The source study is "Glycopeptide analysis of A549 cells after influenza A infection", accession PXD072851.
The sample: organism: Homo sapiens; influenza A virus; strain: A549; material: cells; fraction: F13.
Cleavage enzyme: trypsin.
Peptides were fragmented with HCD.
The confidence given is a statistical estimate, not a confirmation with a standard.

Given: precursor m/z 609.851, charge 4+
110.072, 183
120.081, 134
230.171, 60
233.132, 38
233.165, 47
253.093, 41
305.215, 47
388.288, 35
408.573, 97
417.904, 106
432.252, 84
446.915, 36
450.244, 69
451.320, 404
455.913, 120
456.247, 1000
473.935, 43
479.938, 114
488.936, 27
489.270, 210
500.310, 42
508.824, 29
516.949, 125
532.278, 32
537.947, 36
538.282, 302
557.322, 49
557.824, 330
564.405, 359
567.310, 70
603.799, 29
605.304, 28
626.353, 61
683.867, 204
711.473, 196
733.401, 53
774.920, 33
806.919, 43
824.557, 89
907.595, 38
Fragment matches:
mz,ion
451.320,y1 +K[+304.2071]
564.405,y2 +L
711.473,y3 +F
824.557,y4 +L
567.310,b2 +[+304.2071]-FD
500.310,b3++ +K[+304.2071]
557.824,b4++ +D
626.353,b5++ +H
417.904,b5+++
683.867,b6++ +D
456.247,b6+++
733.401,b7++ +V
489.270,b7+++
806.919,b8++ +M[+15.9949]
538.282,b8+++
907.595,y5-CH4SO
253.093,internal DH
110.072,imm. H
120.081,imm. F
305.215,whole tag
Putative peptide: [+304.2071]-FDK[+304.2071]DHDVM[+15.9949]LFLK[+304.2071]
Probability: 99%
Next best: none
Molecular formula: C94[13C]21H181N19[15N]6O29S
Calculated monoisotopic mass: 2435.3704 Da
Share of listed intensity explained: 78%
Bond coverage: 10 of 11
Protein: Ubiquitin carboxyl-terminal hydrolase 7 (USP7, Q93009)
Protein positions: 679-690
Neutral mass: 2435.375 Da
Residues the ladder does not order: F1-D2